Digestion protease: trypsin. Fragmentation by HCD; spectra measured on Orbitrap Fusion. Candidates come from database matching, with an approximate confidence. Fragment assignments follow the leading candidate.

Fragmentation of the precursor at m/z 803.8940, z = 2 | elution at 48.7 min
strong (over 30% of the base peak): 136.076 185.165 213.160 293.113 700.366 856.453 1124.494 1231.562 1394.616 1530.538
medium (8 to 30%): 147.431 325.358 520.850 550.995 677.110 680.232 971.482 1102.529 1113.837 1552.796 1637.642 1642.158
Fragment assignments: 700.366 = y6, 856.453 = y8 +GV, 971.482 = y9 +D, 1102.529 = y10 +M, 1231.562 = y11 +E, 1394.616 = y12 +Y, 213.160 = b2 +VL, 185.165 = a2, 293.113 = YE internal, 136.076 = Y immonium
Best match: VLYEMDGVPEEVAR
Confidence: fairly confident
Mods: none | Molecular formula: C70H111N17O24S | Theoretical neutral mass: 1605.7709 Da | Precursor error: +1.6 ppm | Observed mass: 1605.773 Da | Order not fixed by the main ion series: V1-L2, G7-V8, P9-R14